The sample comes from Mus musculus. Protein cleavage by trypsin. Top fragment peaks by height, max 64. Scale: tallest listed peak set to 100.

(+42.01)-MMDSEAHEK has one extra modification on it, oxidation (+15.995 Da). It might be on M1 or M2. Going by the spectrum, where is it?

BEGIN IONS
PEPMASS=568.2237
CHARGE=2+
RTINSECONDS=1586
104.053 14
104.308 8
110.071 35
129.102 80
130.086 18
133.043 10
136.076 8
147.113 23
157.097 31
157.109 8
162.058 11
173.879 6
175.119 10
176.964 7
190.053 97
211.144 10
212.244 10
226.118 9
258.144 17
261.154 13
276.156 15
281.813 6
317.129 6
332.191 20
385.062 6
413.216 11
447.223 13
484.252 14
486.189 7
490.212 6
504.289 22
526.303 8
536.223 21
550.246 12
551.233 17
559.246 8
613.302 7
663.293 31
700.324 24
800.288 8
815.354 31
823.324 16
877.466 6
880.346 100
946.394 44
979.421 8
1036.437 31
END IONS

On the basis of b1 at 190.053 and y8 at 946.394, the site that fits is M1, not M2. Modification site M1, peptide (+42.01)-M(+15.99)MDSEAHEK.

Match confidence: high
Annotated peaks: 147.113 y1, 276.156 y2, 413.216 y3, 484.252 y4, 700.324 y6, 815.354 y7, 946.394 y8, 190.053 b1, 129.102 y1-H2O, 130.086 y1-NH3, 258.144 y2-H2O, 162.058 a1, 536.223 precursor-CH4SO²⁺, 104.053 imm(M), 110.071 imm(H)